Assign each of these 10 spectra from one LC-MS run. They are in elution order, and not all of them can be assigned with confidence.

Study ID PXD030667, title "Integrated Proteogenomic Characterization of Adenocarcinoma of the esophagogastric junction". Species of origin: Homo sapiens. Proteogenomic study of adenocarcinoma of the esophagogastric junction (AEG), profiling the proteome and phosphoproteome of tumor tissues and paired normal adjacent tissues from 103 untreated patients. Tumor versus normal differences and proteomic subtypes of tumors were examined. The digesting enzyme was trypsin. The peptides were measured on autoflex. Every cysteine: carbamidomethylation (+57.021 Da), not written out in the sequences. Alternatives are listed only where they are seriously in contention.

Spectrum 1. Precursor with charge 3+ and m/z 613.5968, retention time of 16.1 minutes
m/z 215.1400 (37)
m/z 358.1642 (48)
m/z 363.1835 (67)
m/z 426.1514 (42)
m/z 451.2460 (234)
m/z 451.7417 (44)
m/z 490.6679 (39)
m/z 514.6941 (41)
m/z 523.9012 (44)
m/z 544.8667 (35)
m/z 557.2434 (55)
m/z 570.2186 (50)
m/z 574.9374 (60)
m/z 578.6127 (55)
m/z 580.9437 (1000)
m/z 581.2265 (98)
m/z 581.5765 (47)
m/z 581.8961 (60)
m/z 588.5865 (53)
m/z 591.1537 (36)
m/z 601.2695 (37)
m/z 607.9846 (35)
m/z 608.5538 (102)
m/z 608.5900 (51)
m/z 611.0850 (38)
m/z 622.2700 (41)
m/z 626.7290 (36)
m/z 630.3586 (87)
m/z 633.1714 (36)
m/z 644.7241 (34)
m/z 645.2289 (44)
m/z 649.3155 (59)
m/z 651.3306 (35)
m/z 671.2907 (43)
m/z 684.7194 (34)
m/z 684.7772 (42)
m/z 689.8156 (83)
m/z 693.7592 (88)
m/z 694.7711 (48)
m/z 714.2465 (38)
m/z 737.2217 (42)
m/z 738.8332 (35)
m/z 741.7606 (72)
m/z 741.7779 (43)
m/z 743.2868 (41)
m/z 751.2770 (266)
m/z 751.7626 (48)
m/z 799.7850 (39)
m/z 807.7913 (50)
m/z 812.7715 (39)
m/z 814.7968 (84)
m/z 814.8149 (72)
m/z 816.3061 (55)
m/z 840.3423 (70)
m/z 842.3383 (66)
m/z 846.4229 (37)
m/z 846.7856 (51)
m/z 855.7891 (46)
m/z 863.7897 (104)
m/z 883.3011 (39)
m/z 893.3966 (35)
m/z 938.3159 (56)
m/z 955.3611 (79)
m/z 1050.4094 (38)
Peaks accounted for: 630.3586: y6, 451.2460: y8++ +DR, 689.8156: y13++, 938.3159: b8, 363.1835: b3-H3PO4, 840.3423: b8-H3PO4, 955.3611: b9-H3PO4, 645.2289: b11-NH3++, 580.9437: parent-H3PO4+++
Likeliest peptide: RHS(+79.97)SGSMDDRPSLSAR
Certainty: 0.65
Also possible: RHSSGS(+79.97)MDDRPSLSAR, 0.10; RHSS(+79.97)GSMDDRPSLSAR, 0.10
Neutral mass: 1837.769 Da

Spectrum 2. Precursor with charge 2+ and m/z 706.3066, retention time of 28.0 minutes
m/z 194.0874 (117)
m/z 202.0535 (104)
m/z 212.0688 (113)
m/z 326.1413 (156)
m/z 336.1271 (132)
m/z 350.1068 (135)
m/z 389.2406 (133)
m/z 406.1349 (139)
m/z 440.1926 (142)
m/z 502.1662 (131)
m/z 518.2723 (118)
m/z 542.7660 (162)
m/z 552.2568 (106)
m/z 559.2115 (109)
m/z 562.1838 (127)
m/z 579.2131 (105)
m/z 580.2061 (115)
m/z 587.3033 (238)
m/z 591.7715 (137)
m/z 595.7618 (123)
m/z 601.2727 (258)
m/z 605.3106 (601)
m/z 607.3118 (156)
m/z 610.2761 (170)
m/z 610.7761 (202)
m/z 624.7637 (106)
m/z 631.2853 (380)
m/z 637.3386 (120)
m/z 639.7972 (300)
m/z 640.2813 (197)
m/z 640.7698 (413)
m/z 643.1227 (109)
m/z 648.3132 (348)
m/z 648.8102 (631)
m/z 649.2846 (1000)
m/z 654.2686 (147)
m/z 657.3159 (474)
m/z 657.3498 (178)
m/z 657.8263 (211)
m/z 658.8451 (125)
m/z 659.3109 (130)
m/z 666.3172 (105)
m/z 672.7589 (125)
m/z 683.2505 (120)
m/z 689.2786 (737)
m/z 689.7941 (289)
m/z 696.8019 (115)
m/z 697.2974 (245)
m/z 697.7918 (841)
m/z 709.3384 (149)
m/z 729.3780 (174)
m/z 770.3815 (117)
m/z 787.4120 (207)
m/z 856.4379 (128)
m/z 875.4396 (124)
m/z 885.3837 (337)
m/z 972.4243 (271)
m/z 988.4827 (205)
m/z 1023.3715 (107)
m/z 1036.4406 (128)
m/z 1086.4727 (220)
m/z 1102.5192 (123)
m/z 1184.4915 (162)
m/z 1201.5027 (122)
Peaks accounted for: 389.2406: y3 +EIK, 518.2723: y4 +E, 605.3106: y5 +S, 885.3837: y7 +S(+79.97)L, 972.4243: y8 +S, 1086.4727: y9 +N, 649.2846: y11++ +PN, 326.1413: b3 +NPN, 440.1926: b4 +N, 1023.3715: b9, 587.3033: y5-H2O, 787.4120: y7-H3PO4, 988.4827: y9-H3PO4, 1102.5192: y10-H3PO4, 640.2813: y11-H2O++, 640.7698: y11-NH3++, 709.3384: b7-H3PO4, 657.3159: parent-H3PO4++, 697.2974: parent-H2O++, 697.7918: parent-NH3++
Likeliest peptide: NPNNSS(+79.97)LSEEIK
Certainty: 0.95
Matched intensity: 44% | Neutral mass: 1410.599 Da

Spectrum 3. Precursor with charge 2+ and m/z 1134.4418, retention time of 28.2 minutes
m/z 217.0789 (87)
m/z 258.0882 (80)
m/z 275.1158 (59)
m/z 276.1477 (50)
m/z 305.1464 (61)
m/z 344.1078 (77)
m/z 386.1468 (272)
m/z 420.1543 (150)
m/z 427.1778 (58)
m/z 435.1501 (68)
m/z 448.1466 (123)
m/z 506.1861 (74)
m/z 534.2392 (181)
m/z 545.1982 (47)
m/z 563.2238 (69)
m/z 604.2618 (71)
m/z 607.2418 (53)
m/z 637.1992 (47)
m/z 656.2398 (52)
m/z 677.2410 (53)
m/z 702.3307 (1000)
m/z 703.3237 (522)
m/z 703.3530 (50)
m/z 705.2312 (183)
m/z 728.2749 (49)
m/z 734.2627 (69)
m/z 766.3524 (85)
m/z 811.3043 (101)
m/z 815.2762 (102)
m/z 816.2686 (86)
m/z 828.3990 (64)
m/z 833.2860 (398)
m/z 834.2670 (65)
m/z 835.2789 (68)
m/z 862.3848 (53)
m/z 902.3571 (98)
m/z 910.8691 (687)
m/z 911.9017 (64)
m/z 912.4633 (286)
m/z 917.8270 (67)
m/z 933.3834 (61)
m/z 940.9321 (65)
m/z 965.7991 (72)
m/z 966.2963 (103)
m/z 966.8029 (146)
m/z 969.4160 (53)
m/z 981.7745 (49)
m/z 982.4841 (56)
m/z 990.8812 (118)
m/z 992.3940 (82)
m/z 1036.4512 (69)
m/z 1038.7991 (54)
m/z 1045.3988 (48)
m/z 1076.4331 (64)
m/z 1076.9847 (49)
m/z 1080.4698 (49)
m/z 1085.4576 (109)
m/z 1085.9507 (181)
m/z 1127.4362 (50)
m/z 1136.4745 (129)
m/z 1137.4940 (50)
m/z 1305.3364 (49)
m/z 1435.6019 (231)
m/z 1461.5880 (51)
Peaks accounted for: 534.2392: y4, 702.3307: y6 +PA, 912.4633: y8 +PL, 1136.4745: y10 +GS(+79.97), 1435.6019: y13 +PDS, 910.8691: y16++ +PCQ, 990.8812: y17++ +C, 217.0789: b2 +SE, 448.1466: b4 +AC, 545.1982: b5 +P, 705.2312: b6 +C, 833.2860: b7 +Q, 902.3571: y16-NH3++, 815.2762: b7-H2O, 816.2686: b7-NH3, 420.1543: a4, 1085.4576: parent-H3PO4++, 258.0882: int CP, 386.1468: int PCQ, 427.1778: int PAEE, 1085.9507: parent-H3PO4++ isotope
Likeliest peptide: SEACPCQPDSGS(+79.97)PLPAEEEK
Certainty: 0.95
Matched intensity: 59% | Neutral mass: 2266.869 Da

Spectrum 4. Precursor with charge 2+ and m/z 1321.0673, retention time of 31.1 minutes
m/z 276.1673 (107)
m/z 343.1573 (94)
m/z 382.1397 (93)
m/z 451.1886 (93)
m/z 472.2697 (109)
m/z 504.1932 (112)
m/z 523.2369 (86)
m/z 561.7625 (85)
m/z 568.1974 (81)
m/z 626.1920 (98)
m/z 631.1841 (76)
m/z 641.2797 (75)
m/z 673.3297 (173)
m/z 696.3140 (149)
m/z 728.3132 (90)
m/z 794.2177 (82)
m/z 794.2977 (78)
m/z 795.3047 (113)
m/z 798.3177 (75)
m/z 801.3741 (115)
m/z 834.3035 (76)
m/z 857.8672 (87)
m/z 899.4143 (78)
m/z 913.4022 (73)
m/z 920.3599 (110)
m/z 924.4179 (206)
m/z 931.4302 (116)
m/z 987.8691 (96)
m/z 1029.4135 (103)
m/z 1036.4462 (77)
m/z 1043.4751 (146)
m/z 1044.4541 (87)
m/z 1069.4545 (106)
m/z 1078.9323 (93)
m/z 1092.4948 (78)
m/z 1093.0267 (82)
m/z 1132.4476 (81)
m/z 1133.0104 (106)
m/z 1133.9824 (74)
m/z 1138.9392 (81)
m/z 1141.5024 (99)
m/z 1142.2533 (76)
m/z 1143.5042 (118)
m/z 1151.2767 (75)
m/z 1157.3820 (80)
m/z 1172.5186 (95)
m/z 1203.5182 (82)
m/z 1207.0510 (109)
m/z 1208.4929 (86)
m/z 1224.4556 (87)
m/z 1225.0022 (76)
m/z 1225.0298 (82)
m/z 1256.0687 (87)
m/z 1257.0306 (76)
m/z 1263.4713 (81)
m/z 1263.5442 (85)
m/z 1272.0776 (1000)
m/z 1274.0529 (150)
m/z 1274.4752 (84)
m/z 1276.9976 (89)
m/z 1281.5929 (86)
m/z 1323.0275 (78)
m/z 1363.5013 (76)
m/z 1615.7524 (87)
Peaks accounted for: 276.1673: y2 +TR, 673.3297: y6, 1043.4751: y10, 1172.5186: y11 +E, 924.4179: y18++, 1036.4462: y20++ +GS(+79.97), 1141.5024: y22++ +PL, 794.2977: b7, 1133.0104: y22-NH3++, 696.3140: b7-H3PO4, 1225.0022: b24-H2O++, 1272.0776: parent-H3PO4++
Likeliest peptide: TEEPLGS(+79.97)PHPSGTVESPGEGPQDTR
Certainty: 0.85
Matched intensity: 33% | Neutral mass: 2640.120 Da

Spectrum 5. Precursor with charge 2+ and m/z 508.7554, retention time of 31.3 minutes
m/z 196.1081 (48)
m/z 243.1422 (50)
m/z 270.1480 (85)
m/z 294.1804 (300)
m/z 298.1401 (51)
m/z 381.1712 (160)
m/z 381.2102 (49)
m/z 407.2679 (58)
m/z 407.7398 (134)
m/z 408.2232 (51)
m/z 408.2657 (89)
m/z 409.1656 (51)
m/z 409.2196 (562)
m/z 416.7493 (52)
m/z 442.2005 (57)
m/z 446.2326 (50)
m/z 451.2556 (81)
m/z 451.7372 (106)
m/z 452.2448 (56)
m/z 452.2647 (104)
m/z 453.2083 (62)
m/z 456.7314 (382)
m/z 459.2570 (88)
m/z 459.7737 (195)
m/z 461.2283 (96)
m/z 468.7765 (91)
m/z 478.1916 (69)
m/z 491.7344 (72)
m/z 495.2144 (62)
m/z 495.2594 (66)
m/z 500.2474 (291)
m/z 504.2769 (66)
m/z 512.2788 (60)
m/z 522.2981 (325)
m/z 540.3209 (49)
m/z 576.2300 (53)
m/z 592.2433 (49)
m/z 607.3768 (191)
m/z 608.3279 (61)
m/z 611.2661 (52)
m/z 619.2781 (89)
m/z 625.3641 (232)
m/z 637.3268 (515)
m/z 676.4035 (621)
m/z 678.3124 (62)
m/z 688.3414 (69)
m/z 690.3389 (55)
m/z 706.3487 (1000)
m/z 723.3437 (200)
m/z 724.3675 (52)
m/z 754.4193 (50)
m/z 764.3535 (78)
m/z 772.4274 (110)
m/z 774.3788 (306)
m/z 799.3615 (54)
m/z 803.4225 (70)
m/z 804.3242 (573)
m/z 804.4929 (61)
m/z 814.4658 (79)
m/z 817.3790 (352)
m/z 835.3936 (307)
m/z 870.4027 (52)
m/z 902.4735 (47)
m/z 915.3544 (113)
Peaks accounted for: 294.1804: y2 +FK, 407.2679: y3 +L, 607.3768: y5 +SL, 774.3788: y6 +S(+79.97), 902.4735: y7 +K, 451.7372: y7++, 243.1422: b2 +NK, 723.3437: b6, 870.4027: b7 +F, 676.4035: y6-H3PO4, 804.4929: y7-H3PO4, 512.2788: b5-H3PO4, 592.2433: b5-H2O, 625.3641: b6-H3PO4, 772.4274: b7-H3PO4, 459.7737: parent-H3PO4++, 500.2474: parent-NH3++
Likeliest peptide: NKS(+79.97)SLLFK
Certainty: 0.95
Matched intensity: 30% | Neutral mass: 1015.496 Da

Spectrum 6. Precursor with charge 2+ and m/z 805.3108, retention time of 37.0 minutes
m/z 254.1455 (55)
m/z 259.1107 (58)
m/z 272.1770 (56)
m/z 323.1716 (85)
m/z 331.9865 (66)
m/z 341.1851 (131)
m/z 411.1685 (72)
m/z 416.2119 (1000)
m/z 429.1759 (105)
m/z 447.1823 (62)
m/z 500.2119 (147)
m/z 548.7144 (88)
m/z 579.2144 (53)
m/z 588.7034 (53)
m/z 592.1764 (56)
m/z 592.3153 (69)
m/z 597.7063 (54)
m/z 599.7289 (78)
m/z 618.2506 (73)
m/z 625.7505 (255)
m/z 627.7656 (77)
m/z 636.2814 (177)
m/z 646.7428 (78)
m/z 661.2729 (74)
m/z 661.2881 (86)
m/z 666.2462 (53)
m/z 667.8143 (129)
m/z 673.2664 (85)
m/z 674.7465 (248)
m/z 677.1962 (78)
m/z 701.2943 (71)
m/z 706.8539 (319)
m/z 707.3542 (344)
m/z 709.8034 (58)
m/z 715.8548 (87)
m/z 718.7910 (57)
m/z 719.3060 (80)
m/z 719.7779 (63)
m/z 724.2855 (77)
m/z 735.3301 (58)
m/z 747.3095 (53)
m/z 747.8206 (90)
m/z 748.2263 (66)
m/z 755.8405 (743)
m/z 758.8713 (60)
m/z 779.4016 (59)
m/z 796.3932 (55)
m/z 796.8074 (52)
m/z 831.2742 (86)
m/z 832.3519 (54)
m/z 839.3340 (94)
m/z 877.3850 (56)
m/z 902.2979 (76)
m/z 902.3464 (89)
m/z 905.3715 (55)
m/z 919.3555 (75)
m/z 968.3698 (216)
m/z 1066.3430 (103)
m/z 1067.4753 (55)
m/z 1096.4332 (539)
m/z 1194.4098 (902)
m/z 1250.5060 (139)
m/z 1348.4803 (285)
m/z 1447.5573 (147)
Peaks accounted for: 416.2119: y5, 259.1107: b2 +(-17.03)-QF, 447.1823: b4 +ST, 1066.3430: b9, 1194.4098: b10 +Q, 597.7063: b10++, 1348.4803: b12 +PG, 674.7465: b12++, 1447.5573: b13 +V, 724.2855: b13++, 429.1759: b4-H2O, 500.2119: b5-H2O, 839.3340: b8-H3PO4, 968.3698: b9-H3PO4, 1096.4332: b10-H3PO4, 548.7144: b10-H3PO4++, 588.7034: b10-H2O++, 1250.5060: b12-H3PO4, 625.7505: b12-H3PO4++, 796.8074: parent-NH3++
Likeliest peptide: (-17.03)-QFSTAS(+79.97)DHEQPGVSG
Certainty: 0.60
Also possible: (-17.03)-QFS(+79.97)TASDHEQPGVSG, 0.20; (-17.03)-QFST(+79.97)ASDHEQPGVSG, 0.15
Neutral mass: 1608.607 Da

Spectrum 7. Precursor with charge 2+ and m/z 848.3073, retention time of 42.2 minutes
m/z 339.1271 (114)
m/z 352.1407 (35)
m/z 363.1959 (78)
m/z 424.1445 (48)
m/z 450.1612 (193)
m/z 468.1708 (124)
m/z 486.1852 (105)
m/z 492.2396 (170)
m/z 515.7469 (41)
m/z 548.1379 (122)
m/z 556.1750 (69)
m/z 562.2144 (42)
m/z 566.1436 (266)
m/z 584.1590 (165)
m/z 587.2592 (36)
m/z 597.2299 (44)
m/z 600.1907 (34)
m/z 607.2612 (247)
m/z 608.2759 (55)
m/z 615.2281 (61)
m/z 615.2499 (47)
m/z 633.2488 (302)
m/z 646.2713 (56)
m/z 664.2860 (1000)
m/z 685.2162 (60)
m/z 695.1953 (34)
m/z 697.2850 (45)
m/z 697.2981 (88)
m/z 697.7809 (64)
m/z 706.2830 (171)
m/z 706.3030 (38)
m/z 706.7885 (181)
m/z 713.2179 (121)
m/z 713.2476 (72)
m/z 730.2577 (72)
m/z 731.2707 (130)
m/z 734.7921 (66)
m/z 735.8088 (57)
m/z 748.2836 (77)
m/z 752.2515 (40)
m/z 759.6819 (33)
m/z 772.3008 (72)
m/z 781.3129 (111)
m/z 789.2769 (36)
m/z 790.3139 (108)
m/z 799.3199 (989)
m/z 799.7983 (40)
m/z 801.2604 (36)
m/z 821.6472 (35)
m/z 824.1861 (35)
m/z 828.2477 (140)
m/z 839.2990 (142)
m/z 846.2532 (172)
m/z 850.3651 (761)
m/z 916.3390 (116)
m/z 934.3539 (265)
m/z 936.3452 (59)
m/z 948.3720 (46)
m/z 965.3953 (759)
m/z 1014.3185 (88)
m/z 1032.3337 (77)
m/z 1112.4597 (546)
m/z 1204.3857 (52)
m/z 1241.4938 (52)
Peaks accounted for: 363.1959: y3 +TSR, 492.2396: y4 +E, 607.2612: y5 +D, 664.2860: y6 +G, 850.3651: y7 +W, 965.3953: y8 +D, 1112.4597: y9 +F, 1241.4938: y10 +E, 584.1590: b5, 846.2532: b7 +FD, 1032.3337: b8 +W, 1204.3857: b10 +GD, 646.2713: y6-H2O, 948.3720: y8-NH3, 706.2830: y12-H3PO4++, 734.7921: y13-H3PO4++, 486.1852: b5-H3PO4, 566.1436: b5-H2O, 633.2488: b6-H3PO4, 713.2179: b6-H2O, 748.2836: b7-H3PO4, 828.2477: b7-H2O, 934.3539: b8-H3PO4, 1014.3185: b8-H2O, 799.3199: parent-H3PO4++, 839.2990: parent-H2O++, 706.7885: y12-H3PO4++ isotope
Likeliest peptide: EGS(+79.97)TEFDWGDETSR
Certainty: 0.80
Also possible: EGST(+79.97)EFDWGDETSR, 0.15
Neutral mass: 1694.600 Da

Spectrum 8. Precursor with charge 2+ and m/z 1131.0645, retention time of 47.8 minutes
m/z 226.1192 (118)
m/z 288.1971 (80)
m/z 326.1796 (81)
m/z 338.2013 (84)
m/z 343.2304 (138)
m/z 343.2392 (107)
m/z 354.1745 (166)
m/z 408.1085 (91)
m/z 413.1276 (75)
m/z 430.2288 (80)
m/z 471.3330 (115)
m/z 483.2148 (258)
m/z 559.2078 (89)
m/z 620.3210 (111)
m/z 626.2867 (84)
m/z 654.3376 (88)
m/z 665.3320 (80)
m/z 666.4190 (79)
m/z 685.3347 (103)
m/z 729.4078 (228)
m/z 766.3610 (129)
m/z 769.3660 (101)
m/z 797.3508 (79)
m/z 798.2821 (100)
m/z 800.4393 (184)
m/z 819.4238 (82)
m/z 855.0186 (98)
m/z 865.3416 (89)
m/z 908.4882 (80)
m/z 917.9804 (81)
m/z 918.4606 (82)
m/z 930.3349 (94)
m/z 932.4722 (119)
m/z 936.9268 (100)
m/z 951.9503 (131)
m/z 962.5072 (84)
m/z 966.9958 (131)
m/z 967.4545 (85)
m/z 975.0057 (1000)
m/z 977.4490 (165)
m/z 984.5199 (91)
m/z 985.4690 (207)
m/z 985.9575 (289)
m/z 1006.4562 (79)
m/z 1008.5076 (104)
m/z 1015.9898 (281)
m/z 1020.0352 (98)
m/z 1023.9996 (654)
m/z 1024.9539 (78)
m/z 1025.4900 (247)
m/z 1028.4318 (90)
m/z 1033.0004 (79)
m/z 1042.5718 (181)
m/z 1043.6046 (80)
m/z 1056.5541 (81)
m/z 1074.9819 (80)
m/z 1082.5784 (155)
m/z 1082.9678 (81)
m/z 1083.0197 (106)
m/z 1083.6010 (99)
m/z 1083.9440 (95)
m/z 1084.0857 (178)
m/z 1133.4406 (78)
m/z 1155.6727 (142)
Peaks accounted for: 343.2304: y3 +PVK, 471.3330: y4 +K, 729.4078: y6 +EE, 800.4393: y7 +A, 1042.5718: y9 +EL, 1155.6727: y10 +I, 1023.9996: y17++, 977.4490: b8, 975.0057: y17-H3PO4++, 766.3610: b7-H3PO4, 1008.5076: b9-H3PO4, 354.1745: int PQQ, 483.2148: int PQQE
Likeliest peptide: TLPQQES(+79.97)LEIELAEEKPVK
Certainty: 0.99
Matched intensity: 39% | Neutral mass: 2260.114 Da

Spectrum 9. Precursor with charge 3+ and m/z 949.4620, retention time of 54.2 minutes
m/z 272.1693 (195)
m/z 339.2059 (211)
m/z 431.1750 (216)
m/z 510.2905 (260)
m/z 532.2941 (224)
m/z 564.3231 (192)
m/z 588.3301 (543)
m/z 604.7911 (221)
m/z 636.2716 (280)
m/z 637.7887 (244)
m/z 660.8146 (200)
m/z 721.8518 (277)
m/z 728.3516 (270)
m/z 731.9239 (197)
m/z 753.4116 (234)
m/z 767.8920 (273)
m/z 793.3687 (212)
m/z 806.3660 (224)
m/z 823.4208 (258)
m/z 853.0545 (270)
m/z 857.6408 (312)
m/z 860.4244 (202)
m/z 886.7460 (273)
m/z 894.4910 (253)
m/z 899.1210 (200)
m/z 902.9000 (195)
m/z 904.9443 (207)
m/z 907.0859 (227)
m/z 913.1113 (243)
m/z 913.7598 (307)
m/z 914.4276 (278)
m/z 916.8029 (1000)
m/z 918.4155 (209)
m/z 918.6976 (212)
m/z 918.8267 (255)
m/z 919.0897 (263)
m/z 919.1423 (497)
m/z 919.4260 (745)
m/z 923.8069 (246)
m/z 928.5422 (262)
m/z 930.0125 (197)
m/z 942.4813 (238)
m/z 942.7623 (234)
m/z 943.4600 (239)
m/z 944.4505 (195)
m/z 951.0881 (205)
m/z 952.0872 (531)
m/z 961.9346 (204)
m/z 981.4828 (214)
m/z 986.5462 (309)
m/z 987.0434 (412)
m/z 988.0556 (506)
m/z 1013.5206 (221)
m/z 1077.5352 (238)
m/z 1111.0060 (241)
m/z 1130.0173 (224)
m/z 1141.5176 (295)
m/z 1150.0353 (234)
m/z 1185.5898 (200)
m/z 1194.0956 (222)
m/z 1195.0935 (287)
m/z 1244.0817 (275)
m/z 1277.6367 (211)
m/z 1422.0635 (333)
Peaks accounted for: 588.3301: y5, 1130.0173: b19++, 1194.0956: b20++ +K, 431.1750: b7-H2O++, 637.7887: b11-NH3++, 1185.5898: b20-NH3++, 916.8029: parent-H3PO4+++, 943.4600: parent-H2O+++
Likeliest peptide: KS(+79.97)LPEEDVAEIQHAEEFLIKPESK
Certainty: 0.55
Neutral mass: 2845.364 Da

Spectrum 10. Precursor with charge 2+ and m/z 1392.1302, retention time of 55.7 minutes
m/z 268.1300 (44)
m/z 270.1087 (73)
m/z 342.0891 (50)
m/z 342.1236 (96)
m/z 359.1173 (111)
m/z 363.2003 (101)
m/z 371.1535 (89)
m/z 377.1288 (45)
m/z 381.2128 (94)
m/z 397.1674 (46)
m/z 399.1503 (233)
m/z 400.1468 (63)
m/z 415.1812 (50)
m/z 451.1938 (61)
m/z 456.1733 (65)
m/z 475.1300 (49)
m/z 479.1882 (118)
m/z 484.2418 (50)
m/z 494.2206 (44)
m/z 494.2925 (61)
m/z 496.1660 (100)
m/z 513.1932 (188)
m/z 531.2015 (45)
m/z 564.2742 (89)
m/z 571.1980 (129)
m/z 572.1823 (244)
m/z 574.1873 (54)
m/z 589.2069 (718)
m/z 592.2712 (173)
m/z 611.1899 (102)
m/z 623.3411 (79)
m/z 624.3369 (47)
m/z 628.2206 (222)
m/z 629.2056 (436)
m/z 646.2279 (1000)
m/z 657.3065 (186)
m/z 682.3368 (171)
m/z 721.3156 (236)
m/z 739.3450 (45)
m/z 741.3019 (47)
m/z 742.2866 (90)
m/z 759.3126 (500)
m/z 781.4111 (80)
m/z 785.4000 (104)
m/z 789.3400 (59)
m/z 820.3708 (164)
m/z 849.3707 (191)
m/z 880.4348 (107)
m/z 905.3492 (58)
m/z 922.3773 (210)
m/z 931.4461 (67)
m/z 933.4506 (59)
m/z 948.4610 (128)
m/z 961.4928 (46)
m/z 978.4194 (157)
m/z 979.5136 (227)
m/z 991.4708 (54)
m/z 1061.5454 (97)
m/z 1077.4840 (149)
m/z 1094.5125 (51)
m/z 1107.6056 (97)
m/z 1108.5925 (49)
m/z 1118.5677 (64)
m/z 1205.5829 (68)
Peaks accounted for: 377.1288: y3 +END, 589.2069: y5 +PD, 646.2279: y6 +G, 759.3126: y7 +L, 922.3773: y8 +Y, 479.1882: b4, 592.2712: b5 +L, 721.3156: b6 +E, 849.3707: b7 +Q, 978.4194: b8 +E, 1077.4840: b9 +V, 1205.5829: b10 +K, 931.4461: b16++, 359.1173: y3-H2O, 475.1300: y4-NH3, 571.1980: y5-H2O, 572.1823: y5-NH3, 628.2206: y6-H2O, 629.2056: y6-NH3, 741.3019: y7-H2O, 742.2866: y7-NH3, 905.3492: y8-NH3, 268.1300: b3-H3PO4, 381.2128: b4-H3PO4, 494.2925: b5-H3PO4, 623.3411: b6-H3PO4, 880.4348: b8-H3PO4, 979.5136: b9-H3PO4, 1107.6056: b10-H3PO4, 451.1938: a4, 564.2742: a5, 270.1087: int GPD, 399.1503: int GPDE, 415.1812: int PSTE, 456.1733: int PDEN, 657.3065: int PSTELE
Likeliest peptide: T(+79.97)PSLLEQEVKPSTELEYLGPDEND
Certainty: 0.85
Also possible: TPS(+79.97)LLEQEVKPSTELEYLGPDEND, 0.10
Matched intensity: 74% | Neutral mass: 2782.246 Da